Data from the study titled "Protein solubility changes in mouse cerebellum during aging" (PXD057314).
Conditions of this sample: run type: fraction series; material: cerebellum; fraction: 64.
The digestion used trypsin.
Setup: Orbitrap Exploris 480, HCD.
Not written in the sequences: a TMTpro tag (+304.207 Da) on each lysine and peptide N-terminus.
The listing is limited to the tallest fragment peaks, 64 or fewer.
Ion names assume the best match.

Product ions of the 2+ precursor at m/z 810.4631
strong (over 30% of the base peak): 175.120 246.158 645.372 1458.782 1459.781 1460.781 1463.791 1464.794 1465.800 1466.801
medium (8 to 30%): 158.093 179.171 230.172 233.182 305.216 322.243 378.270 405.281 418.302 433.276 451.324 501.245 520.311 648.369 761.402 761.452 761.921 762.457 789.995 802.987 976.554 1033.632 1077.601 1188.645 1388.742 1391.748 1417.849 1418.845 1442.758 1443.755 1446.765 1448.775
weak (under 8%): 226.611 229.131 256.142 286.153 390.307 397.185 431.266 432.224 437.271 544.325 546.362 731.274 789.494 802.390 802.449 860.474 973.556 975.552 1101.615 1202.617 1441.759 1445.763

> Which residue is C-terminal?
That is arginine (R).

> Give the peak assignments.
ion	m/z
y1 +R	175.120
y4 +LQQ	544.325
y5 +T	645.372
b1 +Q	433.276
b2 +S	520.311
b3 +Q	648.369
b4 +L	761.452
b6 +VD	975.552
y1-NH3	158.093
y2-NH3	286.153
a1	405.281
tag ion	305.216

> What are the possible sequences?
#1 QSQLVDTLQQR (99%)

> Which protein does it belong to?
Uveal autoantigen with coiled-coil domains and ankyrin repeats (Uaca, Q8CGB3), residues 1347 to 1357.

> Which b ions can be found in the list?
b1, b2, b3, b4 and b6.

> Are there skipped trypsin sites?
No missed sites.

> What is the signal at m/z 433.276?
The signal at m/z 433.276 is annotated b1: the first residue (Q), charge 1+.